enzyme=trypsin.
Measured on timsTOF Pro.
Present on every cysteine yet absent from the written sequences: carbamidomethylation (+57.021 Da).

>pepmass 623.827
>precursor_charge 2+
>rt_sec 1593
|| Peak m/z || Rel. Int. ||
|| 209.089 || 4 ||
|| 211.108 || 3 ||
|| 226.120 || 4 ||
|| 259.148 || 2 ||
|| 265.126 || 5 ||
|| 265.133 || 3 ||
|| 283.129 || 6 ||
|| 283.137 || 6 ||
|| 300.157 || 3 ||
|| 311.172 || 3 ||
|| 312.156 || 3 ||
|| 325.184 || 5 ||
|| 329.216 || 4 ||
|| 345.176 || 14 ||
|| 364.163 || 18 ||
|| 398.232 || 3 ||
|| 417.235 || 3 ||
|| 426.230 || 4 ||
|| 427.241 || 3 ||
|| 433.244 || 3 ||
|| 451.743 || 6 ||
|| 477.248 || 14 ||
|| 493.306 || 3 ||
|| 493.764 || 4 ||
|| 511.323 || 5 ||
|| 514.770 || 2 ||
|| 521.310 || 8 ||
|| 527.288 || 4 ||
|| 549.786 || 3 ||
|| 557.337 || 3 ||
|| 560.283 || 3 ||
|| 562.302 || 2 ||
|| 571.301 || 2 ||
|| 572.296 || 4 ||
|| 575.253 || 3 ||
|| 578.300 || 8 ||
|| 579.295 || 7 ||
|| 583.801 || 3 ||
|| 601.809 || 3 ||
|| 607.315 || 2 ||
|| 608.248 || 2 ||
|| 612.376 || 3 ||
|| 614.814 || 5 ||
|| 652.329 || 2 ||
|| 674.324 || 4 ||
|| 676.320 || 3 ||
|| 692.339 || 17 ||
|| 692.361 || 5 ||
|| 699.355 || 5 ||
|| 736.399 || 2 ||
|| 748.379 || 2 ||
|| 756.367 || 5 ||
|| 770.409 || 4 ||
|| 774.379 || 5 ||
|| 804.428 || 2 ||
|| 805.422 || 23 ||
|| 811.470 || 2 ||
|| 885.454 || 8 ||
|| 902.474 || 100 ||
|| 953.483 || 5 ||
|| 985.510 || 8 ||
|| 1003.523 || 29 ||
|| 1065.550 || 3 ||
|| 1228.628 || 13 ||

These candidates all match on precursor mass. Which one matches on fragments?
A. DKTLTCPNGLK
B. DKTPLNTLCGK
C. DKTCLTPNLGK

B, that is, DKTPLNTLCGK.

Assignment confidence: 99%
Explained peaks: 902.47: y8; 1003.52: y9; 805.42: y7; 364.16: y3; 692.34: y6; 345.18: b3; 477.25: y4; 578.30: y5; 885.45: y8-17; 985.51: y9-18; 451.74: y8^2+; 325.18: PLN internal; 770.41: b7; 226.12: b2-18; 674.32: y6-18; 560.28: y5-18; 433.24: b8-18^2+; 652.33: b6-17